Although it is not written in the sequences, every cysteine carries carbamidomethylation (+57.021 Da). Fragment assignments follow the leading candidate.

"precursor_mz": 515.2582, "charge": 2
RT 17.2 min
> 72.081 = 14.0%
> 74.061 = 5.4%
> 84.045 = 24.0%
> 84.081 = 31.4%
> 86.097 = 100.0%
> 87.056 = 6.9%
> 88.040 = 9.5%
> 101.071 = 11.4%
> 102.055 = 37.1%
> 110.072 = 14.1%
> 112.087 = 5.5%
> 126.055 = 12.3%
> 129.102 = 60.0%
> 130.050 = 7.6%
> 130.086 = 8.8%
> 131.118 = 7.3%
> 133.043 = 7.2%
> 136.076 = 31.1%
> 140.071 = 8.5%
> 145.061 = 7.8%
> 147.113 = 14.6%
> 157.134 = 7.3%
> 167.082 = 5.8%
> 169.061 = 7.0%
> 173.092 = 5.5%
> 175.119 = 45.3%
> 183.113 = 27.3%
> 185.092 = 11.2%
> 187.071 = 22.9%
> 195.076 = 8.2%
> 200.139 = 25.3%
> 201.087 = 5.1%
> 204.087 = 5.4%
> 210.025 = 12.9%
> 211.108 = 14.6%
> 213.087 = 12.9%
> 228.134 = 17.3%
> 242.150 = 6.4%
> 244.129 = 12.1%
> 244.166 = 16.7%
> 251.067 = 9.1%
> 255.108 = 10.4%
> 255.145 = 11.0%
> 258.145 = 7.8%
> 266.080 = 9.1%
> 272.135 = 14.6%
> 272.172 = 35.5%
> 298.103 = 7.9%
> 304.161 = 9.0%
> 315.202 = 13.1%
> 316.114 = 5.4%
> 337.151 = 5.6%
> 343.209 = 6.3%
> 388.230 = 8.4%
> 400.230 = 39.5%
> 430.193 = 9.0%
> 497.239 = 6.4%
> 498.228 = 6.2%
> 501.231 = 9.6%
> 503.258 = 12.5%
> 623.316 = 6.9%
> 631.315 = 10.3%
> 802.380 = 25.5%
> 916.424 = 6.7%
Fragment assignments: 175.119 [y1 +R] | 388.230 [y3 +NV] | 503.258 [y4 +D] | 631.315 [y5 +Q] | 802.380 [y7 +GN] | 916.424 [y8 +N] | 228.134 [b2 +LN] | 211.108 [b2-17] | 200.139 [a2] | 72.081 [V immonium] | 84.045 [Q-17 immonium] | 86.097 [L/I immonium] | 87.056 [N immonium] | 88.040 [D immonium] | 101.071 [Q immonium] | 112.087 [R-17 immonium]
Match: LNGNQDNVR (0.99)
PTMs: none
Calculated monoisotopic mass: 1028.4999 Da
Intensity explained: 34%
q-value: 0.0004
Neutral mass: 1028.502 Da
Residues the ladder does not order: G3-N4, N7-V8

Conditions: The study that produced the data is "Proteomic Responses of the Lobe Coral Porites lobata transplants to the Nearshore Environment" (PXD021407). Sample origin: Porites lobata. Conditions of this sample: material: coral fragment; extract: host S9 post-mitochondrial protein fraction, tryptic digest. enzyme=trypsin. Fragmentation by HCD; spectra measured on Q Exactive.